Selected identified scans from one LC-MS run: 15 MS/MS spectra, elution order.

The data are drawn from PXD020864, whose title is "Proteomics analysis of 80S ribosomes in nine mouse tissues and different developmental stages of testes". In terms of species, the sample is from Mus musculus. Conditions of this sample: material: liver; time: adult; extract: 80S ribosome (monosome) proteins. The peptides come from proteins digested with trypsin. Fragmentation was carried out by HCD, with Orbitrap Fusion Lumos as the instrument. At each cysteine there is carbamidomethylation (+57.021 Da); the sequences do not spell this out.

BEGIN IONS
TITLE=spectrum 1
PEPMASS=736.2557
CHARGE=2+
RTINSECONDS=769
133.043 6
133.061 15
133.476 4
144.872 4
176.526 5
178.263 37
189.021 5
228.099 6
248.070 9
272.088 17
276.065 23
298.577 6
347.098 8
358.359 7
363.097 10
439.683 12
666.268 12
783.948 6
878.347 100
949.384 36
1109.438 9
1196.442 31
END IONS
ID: DCSCAPDCCQAK [0.90]
Molecular formula: C53H86N18O23S4
Calculated mass: 1470.4996 Da
From protein: Alanine--glyoxylate aminotransferase 2, mitochondrial (Agxt2, Q3UEG6)
Taxon: Mus musculus
Measured neutral mass: 1470.497 Da
Assigned peaks:
Imm-C(cam): 133.043
a2: 248.070
b2: 276.065
b3: 363.097
y7 2+: 439.683
y5: 666.268
y7: 878.347
y8: 949.384
y10: 1196.442

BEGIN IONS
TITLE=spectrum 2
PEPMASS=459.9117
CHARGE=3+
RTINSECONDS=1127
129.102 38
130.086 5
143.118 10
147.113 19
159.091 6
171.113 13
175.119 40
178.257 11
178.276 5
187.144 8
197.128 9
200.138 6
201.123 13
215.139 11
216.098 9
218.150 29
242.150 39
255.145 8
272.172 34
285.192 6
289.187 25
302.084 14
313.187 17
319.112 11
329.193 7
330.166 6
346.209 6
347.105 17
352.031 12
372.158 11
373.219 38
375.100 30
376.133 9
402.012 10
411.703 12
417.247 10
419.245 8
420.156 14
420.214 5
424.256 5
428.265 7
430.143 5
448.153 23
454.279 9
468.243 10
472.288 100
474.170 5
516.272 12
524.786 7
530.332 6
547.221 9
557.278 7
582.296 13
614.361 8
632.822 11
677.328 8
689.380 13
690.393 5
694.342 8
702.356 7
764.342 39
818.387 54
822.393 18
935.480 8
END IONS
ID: LTDLLGAHSHSAR [0.99]
Molecular formula: C58H96N20O19
Calculated mass: 1376.7161 Da
From protein: 2-oxo-4-hydroxy-4-carboxy-5-ureidoimidazoline decarboxylase (Urad, Q283N4)
Taxon: Mus musculus
Measured neutral mass: 1376.713 Da
Assigned peaks:
y1: 175.119
a2: 187.144
b2-H2O: 197.128
b2: 215.139
b3: 330.166
y8 2+: 411.703
y9 2+: 468.243
y10-NH3 2+: 516.272
y10 2+: 524.786
y5: 557.278
y11 2+: 582.296
y12 2+: 632.822
y6: 694.342
y8: 822.393
y9: 935.480

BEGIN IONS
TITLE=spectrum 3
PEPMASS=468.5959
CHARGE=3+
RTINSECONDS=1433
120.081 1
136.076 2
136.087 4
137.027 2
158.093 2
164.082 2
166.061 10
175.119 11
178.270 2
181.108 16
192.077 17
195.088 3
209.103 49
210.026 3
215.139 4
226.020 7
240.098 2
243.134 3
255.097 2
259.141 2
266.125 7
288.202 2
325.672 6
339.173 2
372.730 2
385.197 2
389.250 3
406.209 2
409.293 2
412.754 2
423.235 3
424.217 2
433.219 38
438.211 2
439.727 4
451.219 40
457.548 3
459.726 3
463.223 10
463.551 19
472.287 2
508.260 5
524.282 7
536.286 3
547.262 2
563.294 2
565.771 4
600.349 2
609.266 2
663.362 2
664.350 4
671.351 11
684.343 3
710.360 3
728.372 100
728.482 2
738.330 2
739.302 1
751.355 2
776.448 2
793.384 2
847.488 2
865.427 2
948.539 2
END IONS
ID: LEAAATALATKSEK [0.90]
Molecular formula: C60H106N16O22
Calculated mass: 1402.7668 Da
From protein: Large ribosomal subunit protein uL4 (Rpl4, Q9D8E6)
Taxon: Mus musculus
Measured neutral mass: 1402.766 Da
Assigned peaks:
a2: 215.139
b2: 243.134
y6: 663.362
y7: 776.448
y8: 847.488
y9: 948.539
Likely co-fragmented peptide: AHGFTFTR [z=2] - y1 175.119, b2 209.103, b3 266.125, y3 423.235, y4 524.282, y5 671.351, y6 728.372, y7 865.427

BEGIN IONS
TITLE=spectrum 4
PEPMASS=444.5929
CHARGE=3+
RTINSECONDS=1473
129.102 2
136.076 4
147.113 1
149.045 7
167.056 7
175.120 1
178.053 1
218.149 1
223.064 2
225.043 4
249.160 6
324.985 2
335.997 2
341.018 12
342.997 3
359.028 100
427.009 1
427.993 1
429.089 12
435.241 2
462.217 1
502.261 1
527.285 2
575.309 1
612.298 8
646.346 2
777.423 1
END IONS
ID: VLDKVFKPETR [0.90]
Molecular formula: C61H102N16O17
Calculated mass: 1330.7609 Da
From protein: 3 beta-hydroxysteroid dehydrogenase/Delta 5-->4-isomerase type 3 (Hsd3b3, P26150)
Taxon: Mus musculus
Measured neutral mass: 1330.757 Da
Assigned peaks:
y1: 175.120
y4: 502.261
y6: 777.423

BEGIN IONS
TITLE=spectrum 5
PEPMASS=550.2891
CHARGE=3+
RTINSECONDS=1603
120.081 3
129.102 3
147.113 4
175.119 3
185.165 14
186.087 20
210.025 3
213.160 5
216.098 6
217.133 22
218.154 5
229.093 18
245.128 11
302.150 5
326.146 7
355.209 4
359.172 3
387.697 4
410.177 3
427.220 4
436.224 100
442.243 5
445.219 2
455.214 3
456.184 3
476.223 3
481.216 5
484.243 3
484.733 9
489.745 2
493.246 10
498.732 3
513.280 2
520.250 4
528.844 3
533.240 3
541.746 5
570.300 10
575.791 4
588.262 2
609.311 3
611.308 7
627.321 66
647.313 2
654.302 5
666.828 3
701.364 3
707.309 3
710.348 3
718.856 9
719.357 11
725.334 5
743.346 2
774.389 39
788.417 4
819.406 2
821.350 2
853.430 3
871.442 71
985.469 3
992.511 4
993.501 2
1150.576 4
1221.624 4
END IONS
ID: LVSQAGTGFSFNHKR [0.90]
Molecular formula: C73H113N23O21
Calculated mass: 1647.8481 Da
Measured neutral mass: 1647.845 Da
Assigned peaks:
Imm-F: 120.081
y1: 175.119
a2: 185.165
b2: 213.160
y10 2+: 575.791
y11 2+: 611.308
y12-NH3 2+: 666.828
y13-NH3 2+: 710.348
y13 2+: 718.856
y13 2+ isotope: 719.357
y6: 788.417
y8: 992.511
y10: 1150.576
y11: 1221.624

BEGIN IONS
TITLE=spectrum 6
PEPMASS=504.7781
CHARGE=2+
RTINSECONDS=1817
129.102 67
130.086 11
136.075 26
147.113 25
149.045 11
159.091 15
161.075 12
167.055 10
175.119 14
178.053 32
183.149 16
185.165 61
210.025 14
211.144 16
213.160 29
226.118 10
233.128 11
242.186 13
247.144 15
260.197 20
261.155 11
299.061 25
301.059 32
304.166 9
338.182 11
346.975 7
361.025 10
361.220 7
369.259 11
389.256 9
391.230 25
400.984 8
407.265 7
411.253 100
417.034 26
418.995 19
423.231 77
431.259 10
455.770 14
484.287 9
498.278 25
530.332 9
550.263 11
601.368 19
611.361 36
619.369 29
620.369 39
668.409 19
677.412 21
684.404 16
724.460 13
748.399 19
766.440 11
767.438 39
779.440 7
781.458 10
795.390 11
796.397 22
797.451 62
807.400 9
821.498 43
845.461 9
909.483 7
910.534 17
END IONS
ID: VLFSFPGNK [0.90]
Molecular formula: C49H73N11O12
Calculated mass: 1007.5440 Da
From protein: TRPM8 channel-associated factor 2 (Tcaf2, Q921K8)
Taxon: Mus musculus
Measured neutral mass: 1007.542 Da
Assigned peaks:
y1-H2O: 129.102
y1-NH3: 130.086
y1: 147.113
a2: 185.165
b2: 213.160
y2: 261.155
b7: 748.399
y7: 796.397
y8: 909.483
Likely co-fragmented peptide: GMPLLHSVR [z=2] - y1 175.119, y3 361.220, y4 498.278, y5 611.361, y7 821.498

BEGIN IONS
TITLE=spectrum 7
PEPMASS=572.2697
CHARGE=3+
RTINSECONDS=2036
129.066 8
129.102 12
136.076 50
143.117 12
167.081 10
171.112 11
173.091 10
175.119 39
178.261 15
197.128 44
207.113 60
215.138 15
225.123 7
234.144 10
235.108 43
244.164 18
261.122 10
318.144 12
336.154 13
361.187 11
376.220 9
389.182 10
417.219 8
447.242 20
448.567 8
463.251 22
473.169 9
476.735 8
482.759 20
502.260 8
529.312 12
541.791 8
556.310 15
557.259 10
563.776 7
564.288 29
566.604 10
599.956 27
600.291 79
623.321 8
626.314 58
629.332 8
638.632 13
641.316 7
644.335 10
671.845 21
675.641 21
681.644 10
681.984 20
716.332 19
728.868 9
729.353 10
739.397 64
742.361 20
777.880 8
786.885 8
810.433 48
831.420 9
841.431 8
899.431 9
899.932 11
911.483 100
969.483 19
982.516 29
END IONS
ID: (pyro)-QM(ox)NPYIQVTSHQNR [0.99]
Molecular formula: C72H111N23O24S
Calculated mass: 1713.7893 Da
From protein: Ubiquitin-like modifier-activating enzyme 1 (Uba1, Q02053)
Taxon: Mus musculus
Measured neutral mass: 1713.787 Da
Assigned peaks:
Imm-Y: 136.076
y1: 175.119
y3: 417.219
y8-NH3 2+: 476.735
y9 2+: 541.791
p-NH3 3+: 566.604
y10 2+: 623.321
y5: 641.316
y11 2+: 671.845
y12 2+: 728.868
y6: 742.361
y7: 841.431
y8: 969.483

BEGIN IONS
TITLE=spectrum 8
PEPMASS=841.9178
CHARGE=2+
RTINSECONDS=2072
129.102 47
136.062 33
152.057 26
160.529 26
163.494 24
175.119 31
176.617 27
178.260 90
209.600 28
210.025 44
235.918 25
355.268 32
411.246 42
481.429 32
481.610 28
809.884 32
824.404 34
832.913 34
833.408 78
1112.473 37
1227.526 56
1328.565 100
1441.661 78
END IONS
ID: KLLTDDDLNEDVHR [0.90]
Molecular formula: C70H115N21O27
Calculated mass: 1681.8271 Da
From protein: Cytochrome P450 7B1 (Cyp7b1, Q60991)
Taxon: Mus musculus
Measured neutral mass: 1681.821 Da
Assigned peaks:
y1: 175.119
b3: 355.268
y3: 411.246
p-H2O 2+: 832.913
p-NH3 2+: 833.408
y10: 1227.526
y11: 1328.565
y12: 1441.661

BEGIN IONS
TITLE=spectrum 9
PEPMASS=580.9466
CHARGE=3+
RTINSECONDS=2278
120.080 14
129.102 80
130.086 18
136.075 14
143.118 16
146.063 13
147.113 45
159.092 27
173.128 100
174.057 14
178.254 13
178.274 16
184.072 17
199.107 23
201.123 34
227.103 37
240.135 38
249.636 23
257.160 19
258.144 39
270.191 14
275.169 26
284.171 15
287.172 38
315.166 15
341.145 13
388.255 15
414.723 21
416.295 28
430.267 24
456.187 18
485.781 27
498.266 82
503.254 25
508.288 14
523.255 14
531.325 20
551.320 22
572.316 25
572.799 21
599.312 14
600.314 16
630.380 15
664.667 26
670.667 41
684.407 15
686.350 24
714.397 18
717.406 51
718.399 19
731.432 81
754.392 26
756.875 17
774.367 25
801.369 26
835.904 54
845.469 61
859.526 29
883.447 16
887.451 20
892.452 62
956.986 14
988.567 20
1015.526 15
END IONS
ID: KYGGPPPGWDSTPPER [0.90]
Molecular formula: C79H113N21O24
Calculated mass: 1739.8267 Da
From protein: APOBEC1 complementation factor (A1cf, Q5YD48)
Taxon: Mus musculus
Measured neutral mass: 1739.818 Da
Assigned peaks:
Imm-Y: 136.075
Imm-W: 159.092
y4 2+: 249.636
y4: 498.266
b5: 503.254
a6: 572.316
y5: 599.312
b6: 600.314
y6: 686.350
b8: 754.392
y7: 801.369

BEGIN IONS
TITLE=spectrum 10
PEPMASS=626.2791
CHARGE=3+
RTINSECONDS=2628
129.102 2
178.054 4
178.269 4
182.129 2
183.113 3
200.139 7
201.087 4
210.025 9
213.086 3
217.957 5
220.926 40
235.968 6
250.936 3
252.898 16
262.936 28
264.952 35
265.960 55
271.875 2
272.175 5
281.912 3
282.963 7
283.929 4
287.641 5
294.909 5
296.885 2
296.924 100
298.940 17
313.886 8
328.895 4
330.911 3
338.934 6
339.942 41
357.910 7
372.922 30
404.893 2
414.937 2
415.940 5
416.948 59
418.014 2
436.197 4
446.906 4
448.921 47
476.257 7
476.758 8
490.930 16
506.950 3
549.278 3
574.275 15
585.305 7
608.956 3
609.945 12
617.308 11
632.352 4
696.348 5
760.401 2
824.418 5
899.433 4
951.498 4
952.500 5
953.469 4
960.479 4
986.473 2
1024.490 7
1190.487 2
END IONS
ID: CTEEGKWSPDIPACAR [0.90]
Molecular formula: C78H121N23O27S2
Calculated mass: 1875.8244 Da
Measured neutral mass: 1875.815 Da
Assigned peaks:
y5 2+: 287.641
y5: 574.275
y8: 899.433
y9: 986.473
b10: 1190.487

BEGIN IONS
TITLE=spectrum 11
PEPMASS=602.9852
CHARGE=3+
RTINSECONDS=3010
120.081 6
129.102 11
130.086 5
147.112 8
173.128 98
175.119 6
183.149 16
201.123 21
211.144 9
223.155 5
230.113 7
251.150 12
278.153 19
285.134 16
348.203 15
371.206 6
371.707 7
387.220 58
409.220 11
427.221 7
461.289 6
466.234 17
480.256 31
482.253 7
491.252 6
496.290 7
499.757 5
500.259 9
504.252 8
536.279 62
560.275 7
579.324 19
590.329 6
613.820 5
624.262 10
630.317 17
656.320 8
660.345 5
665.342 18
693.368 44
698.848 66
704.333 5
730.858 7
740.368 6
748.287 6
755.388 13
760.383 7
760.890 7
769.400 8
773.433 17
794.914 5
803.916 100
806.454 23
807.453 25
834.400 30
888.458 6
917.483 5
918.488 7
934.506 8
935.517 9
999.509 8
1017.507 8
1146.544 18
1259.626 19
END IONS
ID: TVPLHLEEDIRPEMK [0.99]
Molecular formula: C79H131N21O25S
Calculated mass: 1805.9346 Da
From protein: Acyl-CoA desaturase 1 (Scd1, P13516)
Taxon: Mus musculus
Measured neutral mass: 1805.934 Da
Assigned peaks:
y1-H2O: 129.102
y1-NH3: 130.086
y1: 147.112
a2: 173.128
internal PL-CO: 183.149
b2: 201.123
internal PL: 211.144
internal LH-CO: 223.155
internal LH: 251.150
y2: 278.153
internal PLH: 348.203
y6 2+: 387.220
internal PLHL: 461.289
internal IRPE: 496.290
y4: 504.252
y13 3+: 536.279
internal PLHLE: 590.329
y10 2+: 630.317
y5: 660.345
y11 2+: 698.848
y12 2+: 755.388
y6: 773.433
y13-H2O 2+: 794.914
y13 2+: 803.916
y7: 888.458
y8: 1017.507
y9: 1146.544
y10: 1259.626
Likely co-fragmented peptide: FHKDGALTQLNVAFSR [z=3] - y1 175.119, b2 285.134, y3 409.220, y4 480.256, y5 579.324, y6 693.368, b7 769.400, y7 806.454, y8 934.506

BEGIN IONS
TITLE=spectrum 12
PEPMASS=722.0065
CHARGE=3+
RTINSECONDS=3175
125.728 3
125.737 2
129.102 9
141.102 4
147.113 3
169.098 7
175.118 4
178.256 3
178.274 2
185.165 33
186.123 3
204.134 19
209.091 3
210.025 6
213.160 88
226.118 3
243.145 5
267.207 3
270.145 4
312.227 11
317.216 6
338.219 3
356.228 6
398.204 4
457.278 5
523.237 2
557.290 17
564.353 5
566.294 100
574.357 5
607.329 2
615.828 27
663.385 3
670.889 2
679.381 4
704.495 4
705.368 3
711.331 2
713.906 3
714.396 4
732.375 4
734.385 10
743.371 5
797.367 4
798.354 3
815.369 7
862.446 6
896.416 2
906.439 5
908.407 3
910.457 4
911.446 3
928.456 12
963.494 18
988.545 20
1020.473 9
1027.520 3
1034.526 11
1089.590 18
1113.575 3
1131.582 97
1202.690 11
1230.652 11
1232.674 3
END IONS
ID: KMNSWFNHVNYGVAPEDR [0.85]
Molecular formula: C96H138N28O28S
Calculated mass: 2162.9956 Da
From protein: Flavin-containing monooxygenase 1 (Fmo1, P50285)
Taxon: Mus musculus
Measured neutral mass: 2162.998 Da
Assigned peaks:
y1: 175.118
b8 2+: 523.237
b11 2+: 711.331
y7: 743.371
y8: 906.439
b7: 908.407
y9: 1020.473
Likely co-fragmented peptide: LVVPATQCGSLIGK [z=2] - y1 147.113, y2 204.134, b2 213.160, b3 312.227, y3 317.216, y6 574.357, y7 734.385, y8 862.446, y9 963.494, y10 1034.526, y11 1131.582, y12 1230.652

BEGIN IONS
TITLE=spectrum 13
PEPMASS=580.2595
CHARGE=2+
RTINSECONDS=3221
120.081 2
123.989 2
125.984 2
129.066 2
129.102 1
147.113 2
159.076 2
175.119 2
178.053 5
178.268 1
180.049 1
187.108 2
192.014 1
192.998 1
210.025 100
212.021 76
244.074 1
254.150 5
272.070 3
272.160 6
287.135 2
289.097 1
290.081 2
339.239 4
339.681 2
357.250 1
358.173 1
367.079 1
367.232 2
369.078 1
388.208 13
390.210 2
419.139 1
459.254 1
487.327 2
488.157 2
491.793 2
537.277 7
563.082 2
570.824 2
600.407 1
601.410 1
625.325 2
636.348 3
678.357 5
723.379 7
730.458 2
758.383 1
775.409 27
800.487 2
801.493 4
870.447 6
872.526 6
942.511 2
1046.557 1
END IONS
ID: ECFSVFTNR [0.90]
Molecular formula: C50H74N14O16S
Calculated mass: 1158.5128 Da
Measured neutral mass: 1158.504 Da
Assigned peaks:
Imm-F: 120.081
y1: 175.119
b2-H2O: 272.070
b2: 290.081
y3: 390.210
b3-H2O: 419.139
y4: 537.277
y5: 636.348
y6: 723.379
y7: 870.447
Likely co-fragmented peptide: TGQAAELGGLLK [z=2] - y1 147.113, b2 159.076, b3 287.135, b4 358.173, y5 487.327, y6 600.407, y8 800.487

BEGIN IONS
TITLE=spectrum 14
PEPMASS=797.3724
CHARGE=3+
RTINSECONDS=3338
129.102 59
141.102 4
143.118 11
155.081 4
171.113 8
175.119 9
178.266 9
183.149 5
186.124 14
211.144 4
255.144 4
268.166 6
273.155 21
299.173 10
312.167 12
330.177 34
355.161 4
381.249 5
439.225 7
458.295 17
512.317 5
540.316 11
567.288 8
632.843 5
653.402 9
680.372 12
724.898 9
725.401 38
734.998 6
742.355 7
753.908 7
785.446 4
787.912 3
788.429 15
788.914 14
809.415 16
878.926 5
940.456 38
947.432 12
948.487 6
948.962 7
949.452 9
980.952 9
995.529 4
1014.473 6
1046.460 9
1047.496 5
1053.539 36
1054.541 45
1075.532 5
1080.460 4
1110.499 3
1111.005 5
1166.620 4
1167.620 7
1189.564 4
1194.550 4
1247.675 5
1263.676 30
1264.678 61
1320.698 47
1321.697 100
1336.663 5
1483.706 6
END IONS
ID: AVQMGM(ox)SSVFFNKGENCIAAGR [0.85]
Molecular formula: C100H160N30O32S3
Calculated mass: 2389.0977 Da
From protein: Cytosolic 10-formyltetrahydrofolate dehydrogenase (Aldh1l1, Q8R0Y6)
Taxon: Mus musculus
Measured neutral mass: 2389.095 Da
Assigned peaks:
a2: 143.118
b2: 171.113
y1: 175.119
b3: 299.173
y13 2+: 742.355
y16 2+: 878.926
y9: 947.432
y18 2+: 980.952
y19-CH4SO 2+: 1014.473
y19 2+: 1046.460
y10: 1075.532
y20 2+: 1110.499
y20 2+ isotope: 1111.005
y11: 1189.564
y12: 1336.663
y13: 1483.706

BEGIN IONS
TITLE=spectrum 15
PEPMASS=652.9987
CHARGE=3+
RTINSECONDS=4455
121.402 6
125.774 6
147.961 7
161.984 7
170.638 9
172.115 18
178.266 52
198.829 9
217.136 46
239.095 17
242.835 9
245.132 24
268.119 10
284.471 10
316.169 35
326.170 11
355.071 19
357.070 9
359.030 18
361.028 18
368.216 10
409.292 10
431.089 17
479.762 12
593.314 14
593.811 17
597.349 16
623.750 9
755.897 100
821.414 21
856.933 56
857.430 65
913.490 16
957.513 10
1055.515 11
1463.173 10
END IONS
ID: MLAMPLDLDALSPEERR [0.90]
Molecular formula: C83H141N23O27S2
Calculated mass: 1955.9809 Da
From protein: Large ribosomal subunit protein mL55 (Mrpl55, Q9CZ83)
Taxon: Mus musculus
Measured neutral mass: 1955.974 Da
Assigned peaks:
a2: 217.136
b2: 245.132
b3: 316.169
internal PLD: 326.170
y10 2+: 593.314
y10 2+ isotope: 593.811
y13 2+: 755.897
y14 2+: 821.414
y15 2+: 856.933
y15 2+ isotope: 857.430
y8: 957.513
y9-NH3: 1055.515